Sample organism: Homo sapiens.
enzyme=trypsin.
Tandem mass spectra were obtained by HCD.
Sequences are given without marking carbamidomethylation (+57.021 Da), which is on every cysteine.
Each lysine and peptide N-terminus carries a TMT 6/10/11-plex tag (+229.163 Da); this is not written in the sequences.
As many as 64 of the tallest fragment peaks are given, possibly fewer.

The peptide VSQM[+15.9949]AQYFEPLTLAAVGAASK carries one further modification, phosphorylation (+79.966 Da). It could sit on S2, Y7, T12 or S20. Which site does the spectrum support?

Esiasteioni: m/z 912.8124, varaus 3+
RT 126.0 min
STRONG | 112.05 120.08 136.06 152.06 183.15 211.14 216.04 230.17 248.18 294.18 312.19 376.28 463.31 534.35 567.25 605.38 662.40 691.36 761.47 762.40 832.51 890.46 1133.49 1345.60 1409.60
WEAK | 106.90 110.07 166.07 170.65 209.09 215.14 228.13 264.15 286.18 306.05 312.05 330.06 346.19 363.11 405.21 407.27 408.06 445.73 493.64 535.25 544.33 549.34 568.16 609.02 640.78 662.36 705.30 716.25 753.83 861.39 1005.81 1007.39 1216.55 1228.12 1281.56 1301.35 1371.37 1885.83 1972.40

Y7 is the modified position, so the peptide reads VSQM[+15.9949]AQY[+79.9663]FEPLTLAAVGAASK. Take b4 at 691.36, b5 at 762.40 and b6 at 890.46: this evidence fits Y7 and not S2. Checked against b7 at 1133.49 and b9 at 1409.60: Y7 fits, no fit for T12. y2 at 463.31, y5 at 662.40 and b9 at 1409.60 will fit Y7 but will not fit S20.

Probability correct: 0.99
Annotation:
120.08: imm F
183.15: int. PL-CO
211.14: int. PL
215.14: int. LT
216.04: imm Y(ph)
228.13: int. AVG
230.17: intact tag
286.18: int. TLA
294.18: int. PLT-H2O
312.19: int. PLT
376.28: y1
463.31: y2
534.35: y3
544.33: b3
605.38: y4
662.40: y5
691.36: b4
761.47: y6
762.40: b5
832.51: y7
890.46: b6
1133.49: b7
1216.55: b8-CH4SO
1345.60: b9-CH4SO
1409.60: b9